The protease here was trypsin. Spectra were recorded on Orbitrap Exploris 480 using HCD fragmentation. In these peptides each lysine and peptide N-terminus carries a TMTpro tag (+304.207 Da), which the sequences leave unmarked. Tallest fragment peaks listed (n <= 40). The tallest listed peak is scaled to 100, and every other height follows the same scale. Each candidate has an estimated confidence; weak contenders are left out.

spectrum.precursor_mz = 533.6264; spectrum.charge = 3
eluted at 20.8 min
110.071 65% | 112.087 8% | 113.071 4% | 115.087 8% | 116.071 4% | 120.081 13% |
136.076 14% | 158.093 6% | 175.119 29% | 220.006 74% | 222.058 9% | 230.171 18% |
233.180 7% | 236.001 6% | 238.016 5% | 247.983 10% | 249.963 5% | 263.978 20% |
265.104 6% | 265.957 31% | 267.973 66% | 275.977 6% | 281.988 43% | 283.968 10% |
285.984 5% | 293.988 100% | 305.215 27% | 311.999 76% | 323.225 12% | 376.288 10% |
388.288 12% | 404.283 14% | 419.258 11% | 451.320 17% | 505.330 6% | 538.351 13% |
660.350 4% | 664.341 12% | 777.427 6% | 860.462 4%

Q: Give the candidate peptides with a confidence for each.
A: NMGGLM(ox)HSK (prob. 99%)

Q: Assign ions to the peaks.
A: y1 (451.320), y2 (538.351), b1 (419.258), b4 (664.341), b5 (777.427), b6-CH4SO (860.462), imm(H) (110.071), whole tag (305.215)

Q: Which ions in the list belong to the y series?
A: y1 and y2.

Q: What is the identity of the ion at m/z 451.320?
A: The peak at m/z 451.320 belongs to y1, i.e. the last residue (K), charge 1+.

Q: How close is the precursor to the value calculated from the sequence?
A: Calculation gives m/z 533.6261, hence an error of +0.5 ppm.